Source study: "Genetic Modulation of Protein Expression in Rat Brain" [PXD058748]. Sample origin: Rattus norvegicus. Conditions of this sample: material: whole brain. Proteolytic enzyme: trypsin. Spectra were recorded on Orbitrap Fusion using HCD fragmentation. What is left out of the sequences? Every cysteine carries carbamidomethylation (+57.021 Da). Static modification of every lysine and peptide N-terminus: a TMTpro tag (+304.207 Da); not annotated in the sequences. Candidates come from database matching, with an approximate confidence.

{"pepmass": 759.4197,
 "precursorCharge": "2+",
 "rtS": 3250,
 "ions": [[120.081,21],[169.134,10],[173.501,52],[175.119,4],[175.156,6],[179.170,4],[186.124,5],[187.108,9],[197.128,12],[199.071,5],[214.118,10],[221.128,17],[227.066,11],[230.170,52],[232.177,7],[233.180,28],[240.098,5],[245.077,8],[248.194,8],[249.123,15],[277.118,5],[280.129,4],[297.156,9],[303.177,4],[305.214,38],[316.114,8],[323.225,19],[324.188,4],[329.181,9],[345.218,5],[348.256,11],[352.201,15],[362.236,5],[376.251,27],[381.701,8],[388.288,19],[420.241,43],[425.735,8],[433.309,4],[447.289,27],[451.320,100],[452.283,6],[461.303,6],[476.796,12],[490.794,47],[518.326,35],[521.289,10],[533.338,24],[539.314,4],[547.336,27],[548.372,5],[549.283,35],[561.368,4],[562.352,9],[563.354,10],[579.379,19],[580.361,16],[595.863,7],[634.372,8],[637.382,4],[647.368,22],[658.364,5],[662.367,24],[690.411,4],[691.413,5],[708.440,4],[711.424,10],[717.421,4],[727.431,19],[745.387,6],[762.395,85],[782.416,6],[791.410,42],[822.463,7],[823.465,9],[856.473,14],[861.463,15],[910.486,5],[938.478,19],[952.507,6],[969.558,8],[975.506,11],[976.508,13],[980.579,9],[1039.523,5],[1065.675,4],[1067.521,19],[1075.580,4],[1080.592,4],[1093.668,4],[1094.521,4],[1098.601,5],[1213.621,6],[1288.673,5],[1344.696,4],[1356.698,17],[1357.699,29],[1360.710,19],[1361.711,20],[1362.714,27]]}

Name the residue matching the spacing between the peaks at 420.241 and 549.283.
The gap comes to 129.042. The residue that fits is glutamate (E), residue mass 129.043.

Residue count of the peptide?
Residues: 7.

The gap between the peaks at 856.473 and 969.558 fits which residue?
The two peaks differ by 113.085; this matches leucine or isoleucine (L/I), residue mass 113.084.

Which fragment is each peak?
[(451.32, "y1"), (580.36, "y2"), (727.43, "y3"), (856.47, "y4"), (969.56, "y5"), (1098.60, "y6"), (420.24, "b1"), (549.28, "b2"), (662.37, "b3"), (791.41, "b4"), (938.48, "b5"), (1067.52, "b6"), (433.31, "y1-H2O"), (562.35, "y2-H2O"), (1080.59, "y6-H2O"), (521.29, "a2"), (634.37, "a3"), (910.49, "a5"), (1039.52, "a6"), (120.08, "F immonium"), (305.21, "whole tag")]

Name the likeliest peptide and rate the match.
DELEFEK [99%]
Another precursor seems to contribute: AAAEDVNVTFEDQQK (3+), giving b2 447.29, b3 518.33, y2 579.38, b4 647.37, b5 762.40, y4 822.46, b6 861.46, b7 975.51